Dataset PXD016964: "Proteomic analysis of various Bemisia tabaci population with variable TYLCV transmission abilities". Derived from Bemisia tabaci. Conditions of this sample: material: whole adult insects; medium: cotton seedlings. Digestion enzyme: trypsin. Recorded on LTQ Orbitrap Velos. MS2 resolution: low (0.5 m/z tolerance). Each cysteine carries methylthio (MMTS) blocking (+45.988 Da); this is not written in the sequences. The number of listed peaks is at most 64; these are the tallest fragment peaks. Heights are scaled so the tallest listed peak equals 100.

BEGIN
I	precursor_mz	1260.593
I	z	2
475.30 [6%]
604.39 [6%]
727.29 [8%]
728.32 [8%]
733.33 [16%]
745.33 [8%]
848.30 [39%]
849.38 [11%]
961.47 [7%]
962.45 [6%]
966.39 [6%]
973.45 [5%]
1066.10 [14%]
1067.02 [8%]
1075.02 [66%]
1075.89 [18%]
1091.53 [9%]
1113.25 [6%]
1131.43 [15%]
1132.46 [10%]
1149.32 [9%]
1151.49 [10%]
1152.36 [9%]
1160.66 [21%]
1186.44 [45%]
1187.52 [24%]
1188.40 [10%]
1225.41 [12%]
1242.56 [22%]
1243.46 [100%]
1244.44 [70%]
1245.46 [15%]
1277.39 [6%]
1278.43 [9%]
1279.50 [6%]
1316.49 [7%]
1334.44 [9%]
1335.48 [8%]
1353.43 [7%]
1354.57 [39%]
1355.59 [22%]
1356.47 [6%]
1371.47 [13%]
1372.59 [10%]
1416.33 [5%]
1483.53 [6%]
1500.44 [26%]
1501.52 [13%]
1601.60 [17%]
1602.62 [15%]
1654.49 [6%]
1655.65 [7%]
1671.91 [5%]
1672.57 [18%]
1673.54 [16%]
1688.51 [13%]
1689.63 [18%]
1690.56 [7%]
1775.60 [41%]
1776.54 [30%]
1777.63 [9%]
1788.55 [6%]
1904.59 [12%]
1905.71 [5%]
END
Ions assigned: 475.30 y4 | 604.39 y5 +E | 733.33 y6 +E | 848.30 y7 +D | 961.47 y8 +I | 1186.44 y10 +PQ | 1243.46 y11 +G | 1371.47 y12 +Q | 1500.44 y13 +E | 1601.60 y14 +T | 1688.51 y15 +S | 1775.60 y16 +S | 1904.59 y17 +E | 1075.02 y19^2 +PF | 1160.66 y21^2 +GN | 745.33 b7 | 1149.32 b11 | 1277.39 b12 +Q | 1334.44 b13 +G | 1672.57 b16 +PQI | 1225.41 y11-H2O | 1353.43 y12-H2O | 1354.57 y12-NH3 | 1483.53 y13-NH3 | 1151.49 y21-H2O^2 | 727.29 b7-H2O | 1131.43 b11-H2O | 1316.49 b13-H2O | 1654.49 b16-H2O | 1655.65 b16-NH3 | 849.38 y7 iso1 | 1132.46 b11-H2O iso1 | 1187.52 y10 iso1 | 1244.44 y11 iso1 | 1335.48 b13 iso1 | 1355.59 y12-NH3 iso1 | 1372.59 y12 iso1 | 1501.52 y13 iso1 | 1602.62 y14 iso1 | 1673.54 b16 iso1 | 1776.54 y16 iso1 | 1905.71 y17 iso1
Best hit: TVGNPFESSTEQGPQIDEEQLSK - firm, 99%
Mods: none; Calculated monoisotopic mass: 2519.1664 Da; Matched intensity: 80%; Cleavages seen: 15 of 22; Protein's organism: Bemisia tabaci; Neutral mass: 2519.171 Da; Residues whose order the peaks leave open: T1-V2, G3-N4, P5-F6, P14-Q15, Q20-K23